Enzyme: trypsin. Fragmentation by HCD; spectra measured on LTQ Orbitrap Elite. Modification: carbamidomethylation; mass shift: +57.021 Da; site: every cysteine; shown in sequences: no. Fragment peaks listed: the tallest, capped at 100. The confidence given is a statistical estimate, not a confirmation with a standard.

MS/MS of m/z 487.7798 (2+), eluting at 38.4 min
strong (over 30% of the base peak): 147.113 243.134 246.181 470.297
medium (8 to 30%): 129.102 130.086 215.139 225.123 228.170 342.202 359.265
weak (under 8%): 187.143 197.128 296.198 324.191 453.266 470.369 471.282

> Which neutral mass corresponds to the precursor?
The m/z less the proton mass (1.00728), all multiplied by 2, is 973.545 Da.

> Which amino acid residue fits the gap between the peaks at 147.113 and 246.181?
The residue matching the gap of 99.068 is valine (V), residue mass 99.068.

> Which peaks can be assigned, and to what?
- 470.297: b4
- 246.181: y2
- 243.134: LE internal
- 147.113: y1
- 215.139: LE-28 internal
- 129.102: y1-18
- 130.086: y1-17
- 342.202: VLE internal
- 225.123: LE-18 internal
- 228.170: b2
- 324.191: VLE-18 internal
- 453.266: b4-17

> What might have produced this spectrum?
KVLEGDSVK
Confidence: 0.90

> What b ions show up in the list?
b2 and b4.

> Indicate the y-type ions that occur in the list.
y1 and y2.

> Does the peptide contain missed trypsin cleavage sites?
1, C-terminal to K1.

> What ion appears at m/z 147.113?
Identity of m/z 147.113: y1 - the last residue (K), charge 1+.